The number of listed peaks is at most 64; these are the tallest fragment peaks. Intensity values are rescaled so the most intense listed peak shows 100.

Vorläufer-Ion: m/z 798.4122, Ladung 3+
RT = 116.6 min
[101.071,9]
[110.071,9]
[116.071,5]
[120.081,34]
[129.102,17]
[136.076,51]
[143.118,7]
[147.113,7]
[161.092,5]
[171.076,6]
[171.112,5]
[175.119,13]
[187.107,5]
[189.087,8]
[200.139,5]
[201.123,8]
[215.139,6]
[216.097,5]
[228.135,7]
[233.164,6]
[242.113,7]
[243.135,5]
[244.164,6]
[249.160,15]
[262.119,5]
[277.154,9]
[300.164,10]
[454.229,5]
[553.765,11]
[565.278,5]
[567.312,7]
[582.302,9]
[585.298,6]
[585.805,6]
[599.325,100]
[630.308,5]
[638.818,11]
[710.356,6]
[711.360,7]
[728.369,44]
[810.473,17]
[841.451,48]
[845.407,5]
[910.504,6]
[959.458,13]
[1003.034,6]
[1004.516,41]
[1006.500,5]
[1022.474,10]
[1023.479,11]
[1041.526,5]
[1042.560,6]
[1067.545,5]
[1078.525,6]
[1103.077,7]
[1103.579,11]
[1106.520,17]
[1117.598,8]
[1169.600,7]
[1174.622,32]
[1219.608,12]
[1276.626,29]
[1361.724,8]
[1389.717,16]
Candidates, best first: {"STAESNRVNFLGLYLEPQQAR": "99%"}
Modified residues: none | Calculated monoisotopic mass: 2392.2135 Da | Mass error: +0.5 ppm | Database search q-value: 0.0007 | Protein match: Angiotensin-converting enzyme (Ace, P09470) | Peptide ends: one end was not made by the enzyme | Residues the ladder does not order: S1-T2, A3-E4, S5-V8, P17-A20
Fragment annotation: imm(Q) (101.071); imm(F) (120.081); imm(Y) (136.076); internal-LG-CO (143.118); a2 (161.092); b2-H2O (171.076); internal-LG (171.112); y1 (175.119); b2 (189.087); internal-LE-CO (215.139); b3-H2O (242.113); internal-LE (243.135); internal-LY-CO (249.160); internal-NF (262.119); internal-LY (277.154); y5^2+ (300.164); b10^2+ (553.765); y5-NH3 (582.302); y5 (599.325); b12-NH3^2+ (630.308); b12^2+ (638.818); y6-H2O (710.356); y6 (728.369); y7 (841.451); b8 (845.407); b9 (959.458); y17^2+ (1003.034); y8 (1004.516); a10 (1078.525); y19^2+ (1103.077); y19^2+ isotope (1103.579); b10 (1106.520); y9 (1117.598); y10 (1174.622); b11 (1219.608); b12 (1276.626); a13 (1361.724); b13 (1389.717)

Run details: The sample comes from Mus musculus. Sample conditions: genotype: wild type; material: lung; extract: integral membrane fraction (carbonate-extracted); time: adult. The sample was digested using trypsin.